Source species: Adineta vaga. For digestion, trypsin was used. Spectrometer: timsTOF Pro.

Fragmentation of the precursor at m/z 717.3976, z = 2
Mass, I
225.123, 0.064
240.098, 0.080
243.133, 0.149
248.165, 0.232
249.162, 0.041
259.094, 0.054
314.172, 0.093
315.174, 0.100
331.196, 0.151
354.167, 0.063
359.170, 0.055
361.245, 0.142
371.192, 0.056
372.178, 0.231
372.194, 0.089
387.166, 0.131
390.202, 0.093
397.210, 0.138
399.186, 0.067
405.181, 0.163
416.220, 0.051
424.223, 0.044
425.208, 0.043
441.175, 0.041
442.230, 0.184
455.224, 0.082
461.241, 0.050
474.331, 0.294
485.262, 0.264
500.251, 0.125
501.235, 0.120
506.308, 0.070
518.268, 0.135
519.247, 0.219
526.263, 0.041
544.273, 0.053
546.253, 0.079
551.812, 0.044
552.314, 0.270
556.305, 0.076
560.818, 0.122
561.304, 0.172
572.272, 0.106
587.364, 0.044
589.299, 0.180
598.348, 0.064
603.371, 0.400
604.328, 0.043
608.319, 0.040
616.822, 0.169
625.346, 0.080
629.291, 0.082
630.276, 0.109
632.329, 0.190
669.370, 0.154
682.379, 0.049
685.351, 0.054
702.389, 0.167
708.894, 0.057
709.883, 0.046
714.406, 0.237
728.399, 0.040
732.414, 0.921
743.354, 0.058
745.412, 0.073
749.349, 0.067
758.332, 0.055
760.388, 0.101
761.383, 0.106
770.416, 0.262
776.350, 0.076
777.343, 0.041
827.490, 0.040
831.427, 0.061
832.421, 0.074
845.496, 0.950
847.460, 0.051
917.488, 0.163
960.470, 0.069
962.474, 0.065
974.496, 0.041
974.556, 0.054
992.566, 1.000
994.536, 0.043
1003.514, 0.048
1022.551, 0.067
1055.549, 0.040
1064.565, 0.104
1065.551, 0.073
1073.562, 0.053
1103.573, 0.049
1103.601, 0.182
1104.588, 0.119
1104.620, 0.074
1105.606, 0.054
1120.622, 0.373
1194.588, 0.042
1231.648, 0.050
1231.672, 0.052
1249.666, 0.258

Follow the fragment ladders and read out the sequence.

In neutral form, the 2+ precursor at m/z 717.3976 has a mass of 1432.781 Da.

Start at 19.018 (water plus a proton) and follow the y series from the C-terminus:
y2 248.165: +229.147 = possibly K + T
y3 361.245: +113.080 = L/I
y4 474.331: +113.086 = L/I
y5 603.371: +129.040 = E
y6 732.414: +129.043 = E
y7 845.496: +113.082 = L/I
y8 992.566: +147.070 = F
y9 1120.622: +128.056 = Q
y10 1249.666: +129.044 = E
End of the y ladder to MH+: 184.12 = possibly A + L/I

b ions: N-terminus first, starting mass one proton (1.007):
b ion 314.172: +313.165 = a gap, left open
b ion 442.230: +128.058 = Q
b ion 589.299: +147.069 = F
b ion 702.389: +113.090 = L/I
b ion 831.427: +129.038 = E
b ion 960.470: +129.043 = E
b ion 1073.562: +113.092 = L/I
What remains between the final b ion and the whole peptide (MH+, less water)? 342.22 = a gap, left open

These steps get as far as [gap 184.12]EQFLEELL[gap 229.147], leaving the gaps open. L stands for leucine or isoleucine, which have the same mass.

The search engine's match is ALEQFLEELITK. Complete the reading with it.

184.12 = AL (calculated 184.121)
229.147 = TK (calculated 229.143)
Its calculated mass is 1432.781 Da, and the precursor gives 1432.781.

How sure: confident, 99%
Matched peaks:
mz,ion
225.123,internal LE-H2O
243.133,internal LE
248.165,y2+
259.094,internal EE
314.172,b3+
354.167,internal LEE-H2O
361.245,y3+
371.192,internal LEQ
372.178,internal LEE
372.194,internal FLE-H2O
387.166,internal EQF-H2O
390.202,internal FLE
405.181,internal EQF
424.223,b4-H2O+
425.208,b4-NH3+
442.230,b4+
474.331,y4+
485.262,internal LEEL
519.247,internal FLEE
551.812,y9-H2O++
552.314,y9-NH3++
560.818,y9++
561.304,a5+
572.272,b5-NH3+
589.299,b5+
603.371,y5+
616.822,y10-NH3++
625.346,y10++
685.351,b6-NH3+
702.389,b6+
708.894,p-NH3++
714.406,y6-H2O+
732.414,y6+
827.490,y7-H2O+
831.427,b7+
845.496,y7+
960.470,b8+
974.556,y8-H2O+
992.566,y8+
1055.549,b9-H2O+
1073.562,b9+
1103.601,y9-NH3+
1120.622,y9+
1231.648,y10-H2O+
1249.666,y10+